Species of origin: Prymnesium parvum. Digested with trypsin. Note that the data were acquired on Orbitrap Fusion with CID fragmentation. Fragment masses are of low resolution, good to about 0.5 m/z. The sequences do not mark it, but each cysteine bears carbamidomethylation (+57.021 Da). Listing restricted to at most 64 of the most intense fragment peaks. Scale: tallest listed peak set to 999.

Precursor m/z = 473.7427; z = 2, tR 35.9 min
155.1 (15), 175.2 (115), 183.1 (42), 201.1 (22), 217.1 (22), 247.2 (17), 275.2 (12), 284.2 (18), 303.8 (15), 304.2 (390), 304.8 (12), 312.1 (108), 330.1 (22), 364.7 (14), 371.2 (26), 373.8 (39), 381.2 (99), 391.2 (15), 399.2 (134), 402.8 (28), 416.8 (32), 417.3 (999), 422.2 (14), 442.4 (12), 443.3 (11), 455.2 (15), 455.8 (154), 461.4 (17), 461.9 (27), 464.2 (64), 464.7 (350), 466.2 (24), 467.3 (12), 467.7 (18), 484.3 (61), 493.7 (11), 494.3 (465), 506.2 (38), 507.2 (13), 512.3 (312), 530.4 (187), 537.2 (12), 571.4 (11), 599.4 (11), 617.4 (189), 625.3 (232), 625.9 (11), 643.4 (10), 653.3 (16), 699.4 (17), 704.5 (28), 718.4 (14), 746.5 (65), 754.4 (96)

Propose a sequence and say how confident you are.
EAESIIER - 0.99

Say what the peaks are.
175.2 -> y1, 183.1 -> b2-H2O, 201.1 -> b2, 304.2 -> y2, 312.1 -> b3-H2O, 330.1 -> b3, 373.8 -> y6(2+), 399.2 -> b4-H2O, 417.3 -> y3, 464.7 -> precursor-H2O(2+), 512.3 -> b5-H2O, 530.4 -> y4, 617.4 -> y5, 625.3 -> b6-H2O, 746.5 -> y6, 754.4 -> b7-H2O